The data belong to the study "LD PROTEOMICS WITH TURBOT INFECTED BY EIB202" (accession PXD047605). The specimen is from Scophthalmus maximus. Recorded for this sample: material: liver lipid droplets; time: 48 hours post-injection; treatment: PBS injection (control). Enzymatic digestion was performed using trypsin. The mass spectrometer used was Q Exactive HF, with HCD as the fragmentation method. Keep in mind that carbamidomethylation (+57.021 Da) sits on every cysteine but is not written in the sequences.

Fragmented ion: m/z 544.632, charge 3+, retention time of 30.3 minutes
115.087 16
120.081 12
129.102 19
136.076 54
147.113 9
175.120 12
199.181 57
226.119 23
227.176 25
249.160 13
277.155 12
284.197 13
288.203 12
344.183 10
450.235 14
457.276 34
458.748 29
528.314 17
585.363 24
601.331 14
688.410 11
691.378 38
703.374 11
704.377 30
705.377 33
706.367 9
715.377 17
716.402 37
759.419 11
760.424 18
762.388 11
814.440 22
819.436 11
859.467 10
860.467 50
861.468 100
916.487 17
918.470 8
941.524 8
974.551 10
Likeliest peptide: KITELMPQYAPAAAK, secure
Modified residues: none
Molecular formula: C74H122N18O21S
Explained intensity: 37%
Protein match: Mesencephalic astrocyte-derived neurotrophic factor (manf, A0A2U9BEA1)
Taxon: Scophthalmus maximus
Order taken from the database: K1-L5, P11-A14
Fragment ions: 147.113 y1; 457.276 y5; 528.314 y6; 691.378 y7; 819.436 y8; 916.487 y9; 458.748 y9²⁺; 585.363 b5; 716.402 b6; 129.102 y1-H2O; 450.235 y9-NH3²⁺; 688.410 a6; 344.183 int(ITE); 136.076 immonium Y